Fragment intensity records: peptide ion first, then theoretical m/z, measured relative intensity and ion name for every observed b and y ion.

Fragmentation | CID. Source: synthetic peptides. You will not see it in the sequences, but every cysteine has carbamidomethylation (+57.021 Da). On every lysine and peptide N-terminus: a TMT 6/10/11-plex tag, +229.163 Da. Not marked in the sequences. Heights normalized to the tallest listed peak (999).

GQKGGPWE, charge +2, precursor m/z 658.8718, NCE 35
287.192 40 b1
334.140 20 y2
415.250 210 b2
431.193 80 y3
443.779 320 b5(2+)
451.750 20 y6(2+)
488.214 40 y4
492.306 180 b6(2+)
515.780 30 y7(2+)
545.235 60 y5
585.345 999 b7(2+)
772.508 60 b3
829.530 80 b4
886.551 160 b5
902.493 110 y6
1030.552 30 y7

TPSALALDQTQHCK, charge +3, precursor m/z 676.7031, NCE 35
331.218 170 b1
337.186 390 y3(2+)
376.276 589 y1
401.216 50 y4(2+)
428.271 20 b2
451.739 110 y5(2+)
515.303 170 b3
536.306 989 y2
573.282 260 y7(2+)
586.340 350 b4
629.824 360 y8(2+)
665.343 280 y9(2+)
699.424 310 b5
721.885 40 y10(2+)
746.901 270 b12(2+)
757.403 120 y11(2+)
770.461 609 b6
800.919 60 y12(2+)
801.424 200 y4
826.917 250 b13(2+)
849.446 999 y13(2+)
883.545 250 b7
902.472 190 y5
998.572 639 b8
1030.530 70 y6
1126.631 80 b9
1145.557 80 y7
1227.678 70 b10
1258.641 30 y8
1355.737 90 b11

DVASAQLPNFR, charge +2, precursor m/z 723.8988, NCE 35
322.187 230 y2
345.197 80 b1
387.716 20 y6(2+)
444.266 50 b2
502.270 40 y9(2+)
515.303 40 b3
533.283 70 y4
551.804 10 y10(2+)
602.335 30 b4
646.367 30 y5
673.372 999 b5
774.426 20 y6
801.430 140 b6
845.463 20 y7
914.514 170 b7
932.495 40 y8
1003.532 60 y9
1102.600 60 y10
1125.610 30 b9
1272.679 60 b10

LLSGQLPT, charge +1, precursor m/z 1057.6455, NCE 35
343.254 20 b1
456.338 50 b2
543.370 40 b3
600.392 30 b4
728.450 450 b5
841.534 999 b6
938.587 30 b7

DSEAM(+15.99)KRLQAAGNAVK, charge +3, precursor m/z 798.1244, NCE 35
376.276 999 y1
767.427 999 b9(2+)
779.344 500 b5
788.483 999 y6
1024.588 500 y15(2+)

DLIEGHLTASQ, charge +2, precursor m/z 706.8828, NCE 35
234.108 40 y2
305.146 20 y3
345.197 410 b1
406.193 50 y4
447.748 519 b6(2+)
458.281 70 b2
478.246 20 y9(2+)
504.290 490 b7(2+)
519.277 60 y5
534.788 80 y10(2+)
554.814 749 b8(2+)
571.365 210 b3
590.332 549 b9(2+)
633.848 999 b10(2+)
656.336 130 y6
700.408 170 b4
713.358 50 y7
757.429 200 b5
842.400 120 y8
894.488 300 b6
955.484 50 y9
1007.572 310 b7
1068.568 170 y10
1108.620 50 b8
1179.657 20 b9
1266.689 20 b10

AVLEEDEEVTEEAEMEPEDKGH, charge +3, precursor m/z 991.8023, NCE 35
285.682 10 y3(2+)
301.207 10 b1
343.195 20 y4(2+)
400.276 40 b2
456.243 220 y6(2+)
513.360 60 b3
520.764 20 y7(2+)
570.356 130 y3
586.284 60 y8(2+)
642.402 100 b4
650.806 30 y9(2+)
685.383 90 y4
686.324 50 y10(2+)
750.846 40 y11(2+)
771.445 100 b5
814.426 60 y5
815.367 60 y12(2+)
865.891 70 y13(2+)
886.472 170 b6
911.478 999 y6
915.425 30 y14(2+)
979.946 40 y15(2+)
1015.515 140 b7
1040.521 240 y7
1044.468 20 y16(2+)
1101.981 10 y17(2+)
1144.557 280 b8
1166.502 20 y18(2+)
1171.562 230 y8
1231.024 20 y19(2+)
1243.625 539 b9
1287.566 20 y20(2+)
1300.604 140 y9
1344.673 150 b10
1371.641 90 y10
1381.154 170 b20(2+)
1409.665 230 b21(2+)
1473.716 100 b11
1500.684 40 y11
1602.758 80 b12
1673.796 50 b13
1730.774 30 y13
1802.838 50 b14
1933.879 30 b15

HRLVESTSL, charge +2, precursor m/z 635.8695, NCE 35
219.134 32 y2
367.229 97 b1
368.245 129 b4(2+)
432.766 644 b5(2+)
476.282 193 b6(2+)
523.330 129 b2
526.806 290 b7(2+)
536.256 129 y5
570.322 999 b8(2+)
735.483 97 b4
864.525 97 b5
904.510 129 y8
951.557 32 b6
1052.605 32 b7